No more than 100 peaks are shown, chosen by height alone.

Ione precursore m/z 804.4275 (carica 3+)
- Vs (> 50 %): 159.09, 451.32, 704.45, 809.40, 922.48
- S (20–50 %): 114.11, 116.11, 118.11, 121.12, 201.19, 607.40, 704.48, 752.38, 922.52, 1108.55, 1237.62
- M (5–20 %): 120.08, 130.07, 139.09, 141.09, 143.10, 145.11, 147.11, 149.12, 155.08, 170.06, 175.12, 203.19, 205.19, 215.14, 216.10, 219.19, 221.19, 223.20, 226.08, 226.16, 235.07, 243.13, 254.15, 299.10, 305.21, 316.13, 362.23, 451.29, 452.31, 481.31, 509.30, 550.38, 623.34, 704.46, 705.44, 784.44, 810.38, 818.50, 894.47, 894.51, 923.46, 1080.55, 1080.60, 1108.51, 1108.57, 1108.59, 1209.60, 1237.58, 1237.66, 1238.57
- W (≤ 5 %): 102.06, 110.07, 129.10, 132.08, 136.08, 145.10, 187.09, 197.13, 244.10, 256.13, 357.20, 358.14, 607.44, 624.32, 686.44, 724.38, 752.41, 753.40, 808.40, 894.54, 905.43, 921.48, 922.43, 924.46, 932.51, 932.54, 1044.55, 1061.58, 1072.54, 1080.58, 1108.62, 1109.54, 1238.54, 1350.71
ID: (+304.21)-GFNEGLWEIENNPGVK(+304.21), very strong
Molecular formula: C95[13C]14H167N27[15N]2O32
Mass error: -5.6 ppm
Bond coverage: 15 of 15
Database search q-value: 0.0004
Protein match: PWWP domain-containing protein (HDGFL3, A0ABI7ZYB6)
Species: Felis catus
Residues whose order the peaks leave open: none
Peak annotations: 451.32 [y1] | 550.38 [y2] | 607.40 [y3] | 704.46 [y4] | 818.50 [y5] | 932.54 [y6] | 1061.58 [y7] | 362.23 [b1] | 509.30 [b2] | 623.34 [b3] | 752.38 [b4] | 809.40 [b5] | 922.48 [b6] | 1108.57 [b7] | 1237.62 [b8] | 1350.71 [b9] | 686.44 [y4-H2O] | 1044.55 [y7-NH3] | 481.31 [a2] | 358.14 [int ENN] | 159.09 [immonium W] | 305.21 [cleaved tag] | 114.11 [reporter] | 116.11 [reporter] | 118.11 [reporter] | 121.12 [reporter]

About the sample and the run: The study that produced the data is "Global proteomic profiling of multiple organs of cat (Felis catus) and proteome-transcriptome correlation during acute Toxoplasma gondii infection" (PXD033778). Source organism: Felis catus. Sample conditions: time: 7 days post-infection. Proteins were subjected to digestion with trypsin. Run on TripleTOF 5600.